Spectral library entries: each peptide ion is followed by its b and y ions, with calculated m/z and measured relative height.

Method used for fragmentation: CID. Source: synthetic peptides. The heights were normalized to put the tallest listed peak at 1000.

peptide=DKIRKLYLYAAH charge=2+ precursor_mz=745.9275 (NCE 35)
(227.114 86) (y2)
(244.129 5) (b2)
(298.151 72) (y3)
(357.213 25) (b3)
(369.184 10) (y6 2+)
(459.282 18) (b7 2+)
(461.214 145) (y4)
(513.314 66) (b4)
(515.824 58) (b8 2+)
(567.825 30) (y9 2+)
(574.298 102) (y5)
(597.356 111) (b9 2+)
(624.367 117) (y10 2+)
(632.874 198) (b10 2+)
(641.409 83) (b5)
(668.393 860) (b11 2+)
(688.414 752) (y11 2+)
(737.362 688) (y6)
(754.493 94) (b6)
(850.446 55) (y7)
(917.557 167) (b7)
(978.541 87) (y8)
(1030.641 284) (b8)
(1134.642 26) (y9)
(1193.704 263) (b9)
(1247.726 32) (y10)
(1264.741 292) (b10)
(1335.778 1000) (b11)

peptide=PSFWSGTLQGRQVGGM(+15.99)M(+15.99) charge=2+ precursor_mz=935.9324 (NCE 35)
(313.089 104) (y2)
(332.160 52) (b3)
(370.110 77) (y3)
(427.132 355) (y4)
(434.194 9) (y8 2+)
(498.223 22) (y9 2+)
(518.240 158) (b4)
(526.200 147) (y5)
(605.272 150) (b5)
(605.289 150) (y11 2+)
(609.307 64) (b11 2+)
(654.259 91) (y6)
(662.293 63) (b6)
(673.336 65) (b12 2+)
(677.316 71) (y13 2+)
(722.870 113) (b13 2+)
(751.381 89) (b14 2+)
(763.341 139) (b7)
(770.356 221) (y14 2+)
(779.892 56) (b15 2+)
(810.360 175) (y7)
(843.890 285) (y15 2+)
(853.409 637) (b16 2+)
(867.381 866) (y8)
(876.425 271) (b8)
(887.406 96) (y16 2+)
(995.440 398) (y9)
(1004.484 208) (b9)
(1061.505 63) (b10)
(1108.524 287) (y10)
(1209.571 147) (y11)
(1217.606 213) (b11)
(1266.593 390) (y12)
(1345.665 266) (b12)
(1353.625 460) (y13)
(1444.733 1000) (b13)
(1501.755 231) (b14)
(1539.704 98) (y14)
(1558.776 104) (b15)
(1686.773 11) (y15)
(1705.812 5) (b16)

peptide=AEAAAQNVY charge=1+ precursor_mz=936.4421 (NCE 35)
(272.124 6) (b3)
(281.150 2) (y2)
(343.161 13) (b4)
(395.193 8) (y3)
(414.198 42) (b5)
(523.251 66) (y4)
(542.257 114) (b6)
(594.288 42) (y5)
(656.300 134) (b7)
(665.325 25) (y6)
(736.362 64) (y7)
(755.368 1000) (b8)
(865.405 1) (y8)

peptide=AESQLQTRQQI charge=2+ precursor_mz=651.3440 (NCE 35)
(201.087 21) (b2)
(260.160 37) (y2)
(288.119 15) (b3)
(387.217 3) (y6 2+)
(388.219 47) (y3)
(416.178 25) (b4)
(443.759 5) (y7 2+)
(507.788 33) (y8 2+)
(521.767 106) (b9 2+)
(529.262 138) (b5)
(544.320 201) (y4)
(551.304 242) (y9 2+)
(585.797 1000) (b10 2+)
(615.826 13) (y10 2+)
(645.368 145) (y5)
(657.320 46) (b6)
(758.368 75) (b7)
(773.426 239) (y6)
(886.510 114) (y7)
(914.469 248) (b8)
(1014.569 16) (y8)
(1042.528 177) (b9)
(1101.601 27) (y9)
(1170.586 4) (b10)
(1230.644 1) (y10)

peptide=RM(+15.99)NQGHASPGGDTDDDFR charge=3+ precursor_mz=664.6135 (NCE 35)
(219.111 1) (y3 2+)
(273.626 7) (b4 2+)
(302.137 8) (b5 2+)
(304.144 5) (b2)
(322.187 541) (y2)
(334.138 2) (y5 2+)
(370.666 245) (b6 2+)
(406.185 219) (b7 2+)
(418.187 39) (b3)
(437.214 53) (y3)
(442.175 11) (y7 2+)
(449.701 441) (b8 2+)
(470.686 5) (y8 2+)
(498.227 35) (b9 2+)
(499.197 14) (y9 2+)
(526.738 27) (b10 2+)
(546.245 33) (b4)
(547.723 437) (y10 2+)
(552.241 67) (y4)
(555.249 35) (b11 2+)
(591.239 120) (y11 2+)
(603.267 133) (b5)
(612.762 106) (b12 2+)
(626.757 38) (y12 2+)
(663.286 1) (b13 2+)
(667.268 4) (y5)
(695.287 18) (y13 2+)
(720.800 92) (b14 2+)
(723.798 26) (y14 2+)
(740.326 104) (b6)
(768.316 113) (y6)
(778.313 75) (b15 2+)
(811.363 110) (b7)
(835.827 1000) (b16 2+)
(844.848 11) (y16 2+)
(883.343 46) (y7)
(898.395 215) (b8)
(909.361 26) (b17 2+)
(918.366 12) (y17 2+)
(940.364 52) (y8)
(995.448 3) (b9)
(997.386 93) (y9)
(1052.469 8) (b10)
(1094.438 456) (y10)
(1109.490 4) (b11)
(1181.471 128) (y11)
(1224.517 5) (b12)
(1252.508 50) (y12)

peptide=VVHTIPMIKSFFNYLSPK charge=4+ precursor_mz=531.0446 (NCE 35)
(166.102 9) (y3 2+)
(199.144 25) (b2)
(219.129 10) (b4 2+)
(222.644 20) (y4 2+)
(244.166 41) (y2)
(275.671 31) (b5 2+)
(304.176 54) (y5 2+)
(324.197 39) (b6 2+)
(331.198 373) (y3)
(336.203 11) (b3)
(361.198 38) (y6 2+)
(369.551 11) (b10 3+)
(389.718 46) (b7 2+)
(437.251 41) (b4)
(444.282 483) (y4)
(446.260 95) (b8 2+)
(448.583 31) (y11 3+)
(467.597 78) (b12 3+)
(505.611 413) (b13 3+)
(508.266 54) (y8 2+)
(510.307 122) (b9 2+)
(524.615 456) (y13 3+)
(550.335 229) (b5)
(551.782 89) (y9 2+)
(553.823 10) (b10 2+)
(559.966 255) (b14 3+)
(562.309 21) (y14 3+)
(595.992 21) (y15 3+)
(597.660 83) (b15 3+)
(607.345 209) (y5)
(615.830 82) (y10 2+)
(626.671 85) (b16 3+)
(627.357 156) (b11 2+)
(641.678 61) (y16 3+)
(647.388 42) (b6)
(659.022 32) (b17 3+)
(672.372 137) (y11 2+)
(674.701 94) (y17 3+)
(700.892 157) (b12 2+)
(721.388 96) (y6)
(737.892 49) (y12 2+)
(757.913 1000) (b13 2+)
(778.428 167) (b7)
(786.418 145) (y13 2+)
(839.445 287) (b14 2+)
(868.456 7) (y7)
(891.512 28) (b8)
(893.484 2) (y15 2+)
(895.987 6) (b15 2+)
(939.503 4) (b16 2+)
(1015.525 1) (y8)
(1019.607 1) (b9)
(1102.557 3) (y9)

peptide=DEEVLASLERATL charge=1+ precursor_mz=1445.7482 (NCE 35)
(460.288 47) (y4)
(473.188 8) (b4)
(586.272 9) (b5)
(589.330 5) (y5)
(657.309 9) (b6)
(702.414 14) (y6)
(744.341 12) (b7)
(789.446 27) (y7)
(857.425 7) (b8)
(860.484 26) (y8)
(973.568 26) (y9)
(986.468 9) (b9)
(1072.636 249) (y10)
(1142.569 121) (b10)
(1201.679 263) (y11)
(1213.606 35) (b11)
(1314.654 60) (b12)
(1330.721 1000) (y12)

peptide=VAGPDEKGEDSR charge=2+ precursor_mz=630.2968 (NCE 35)
(228.134 14) (b3)
(262.151 878) (y2)
(325.187 1) (b4)
(346.172 2) (y6 2+)
(349.179 1) (b7 2+)
(377.178 46) (y3)
(410.693 22) (y7 2+)
(440.214 49) (b5)
(442.211 1) (b9 2+)
(468.207 17) (y8 2+)
(499.725 15) (b10 2+)
(506.221 17) (y4)
(516.733 181) (y9 2+)
(543.241 1) (b11 2+)
(545.244 766) (y10 2+)
(563.242 198) (y5)
(569.257 33) (b6)
(580.763 321) (y11 2+)
(691.337 120) (y6)
(697.352 44) (b7)
(754.373 14) (b8)
(820.380 154) (y7)
(883.416 46) (b9)
(935.406 15) (y8)
(998.443 1000) (b10)
(1032.459 24) (y9)
(1085.475 11) (b11)
(1089.481 67) (y10)
(1160.518 7) (y11)

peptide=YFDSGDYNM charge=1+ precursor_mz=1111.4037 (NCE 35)
(311.139 6) (b2)
(426.166 87) (b3)
(427.165 38) (y3)
(513.198 57) (b4)
(542.192 26) (y4)
(570.219 58) (b5)
(599.213 69) (y5)
(685.246 562) (b6)
(686.245 254) (y6)
(801.272 243) (y7)
(848.310 1000) (b7)
(948.340 36) (y8)
(962.353 958) (b8)

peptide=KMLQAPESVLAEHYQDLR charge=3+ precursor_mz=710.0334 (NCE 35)
(251.146 1) (b4 2+)
(260.143 5) (b2)
(288.203 296) (y2)
(373.227 15) (b3)
(403.230 6) (y3)
(416.209 18) (y6 2+)
(443.229 1) (b8 2+)
(480.730 3) (y7 2+)
(492.763 5) (b9 2+)
(501.285 11) (b4)
(516.249 10) (y8 2+)
(531.289 21) (y4)
(549.305 4) (b10 2+)
(572.323 34) (b5)
(584.823 5) (b11 2+)
(622.325 1) (y10 2+)
(649.345 4) (b12 2+)
(665.841 18) (y11 2+)
(669.375 4) (b6)
(694.352 63) (y5)
(717.874 21) (b13 2+)
(730.362 4) (y12 2+)
(778.889 137) (y13 2+)
(798.418 10) (b7)
(799.406 36) (b14 2+)
(814.407 90) (y14 2+)
(831.411 44) (y6)
(863.435 18) (b15 2+)
(878.437 48) (y15 2+)
(885.450 14) (b8)
(920.949 1000) (b16 2+)
(934.979 130) (y16 2+)
(960.453 34) (y7)
(984.518 35) (b9)
(1000.499 167) (y17 2+)
(1031.490 37) (y8)
(1097.602 14) (b10)
(1144.575 19) (y9)
(1168.639 14) (b11)
(1243.643 3) (y10)
(1297.682 26) (b12)
(1330.675 3) (y11)
(1434.741 3) (b13)
(1459.718 1) (y12)
(1556.770 9) (y13)
(1597.804 1) (b14)
(1627.807 3) (y14)
(1725.863 1) (b15)

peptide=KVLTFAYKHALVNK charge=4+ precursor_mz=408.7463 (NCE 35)
(131.081 2) (y2 2+)
(147.113 31) (y1)
(171.131 2) (b3 2+)
(180.616 2) (y3 2+)
(227.806 9) (y6 3+)
(228.171 9) (b2)
(237.158 15) (y4 2+)
(261.156 38) (y2)
(270.505 4) (y7 3+)
(272.676 73) (y5 2+)
(295.189 4) (b5 2+)
(317.860 2) (b8 3+)
(324.859 80) (y8 3+)
(330.708 14) (b6 2+)
(341.206 71) (y6 2+)
(341.255 71) (b3)
(348.538 186) (y9 3+)
(360.224 267) (y3)
(363.547 46) (b9 3+)
(387.226 35) (b10 3+)
(397.561 140) (y10 3+)
(412.239 3) (b7 2+)
(431.243 56) (y11 3+)
(442.302 74) (b4)
(473.308 118) (y4)
(476.287 3) (b8 2+)
(486.785 330) (y8 2+)
(501.961 1000) (y13 3+)
(522.303 365) (y9 2+)
(544.345 122) (y5)
(544.816 122) (b9 2+)
(580.335 74) (b10 2+)
(589.371 68) (b5)
(595.838 133) (y10 2+)
(636.877 41) (b11 2+)
(646.362 233) (y11 2+)
(660.408 19) (b6)
(681.404 90) (y6)
(686.411 37) (b12 2+)
(702.904 59) (y12 2+)
(809.499 12) (y7)
(823.471 5) (b7)
(951.566 4) (b8)
(972.562 1) (y8)
(1043.600 1) (y9)

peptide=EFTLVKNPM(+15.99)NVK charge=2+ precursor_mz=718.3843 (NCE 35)
(246.181 24) (y2)
(277.118 38) (b2)
(360.224 388) (y3)
(378.166 142) (b3)
(423.729 35) (y7 2+)
(465.258 13) (b8 2+)
(473.263 441) (y8 2+)
(491.250 156) (b4)
(507.260 70) (y4)
(529.805 93) (y9 2+)
(580.329 410) (y10 2+)
(590.318 262) (b5)
(595.797 21) (b10 2+)
(604.312 547) (y5)
(645.332 78) (b11 2+)
(718.355 2) (y6)
(718.413 2) (b6)
(832.456 189) (b7)
(846.450 1000) (y7)
(929.509 19) (b8)
(945.519 504) (y8)
(1058.603 138) (y9)
(1076.544 29) (b9)
(1159.650 80) (y10)
(1190.587 37) (b10)
(1289.656 67) (b11)
(1306.719 5) (y11)

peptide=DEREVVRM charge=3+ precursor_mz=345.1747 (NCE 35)
(150.058 62) (y1)
(201.093 31) (b3 2+)
(203.118 58) (y3 2+)
(245.077 96) (b2)
(252.652 75) (y4 2+)
(265.614 87) (b4 2+)
(306.159 271) (y2)
(315.148 250) (b5 2+)
(317.173 53) (y5 2+)
(364.682 16) (b6 2+)
(395.224 354) (y6 2+)
(401.178 26) (b3)
(405.228 1000) (y3)
(442.733 121) (b7 2+)
(459.745 74) (y7 2+)
(504.296 69) (y4)
(530.221 173) (b4)
(629.289 58) (b5)
(633.339 9) (y5)

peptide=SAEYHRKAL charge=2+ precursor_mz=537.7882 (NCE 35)
(159.076 56) (b2)
(203.139 19) (y2)
(244.171 1) (y4 2+)
(288.119 171) (b3)
(312.701 45) (y5 2+)
(331.234 82) (y3)
(372.675 6) (b6 2+)
(394.232 489) (y6 2+)
(436.722 427) (b7 2+)
(451.182 58) (b4)
(458.754 490) (y7 2+)
(472.241 1000) (b8 2+)
(487.335 307) (y4)
(494.272 140) (y8 2+)
(588.241 105) (b5)
(624.394 446) (y5)
(744.342 115) (b6)
(787.457 296) (y6)
(872.437 32) (b7)
(916.500 104) (y7)
(943.474 9) (b8)
(987.537 1) (y8)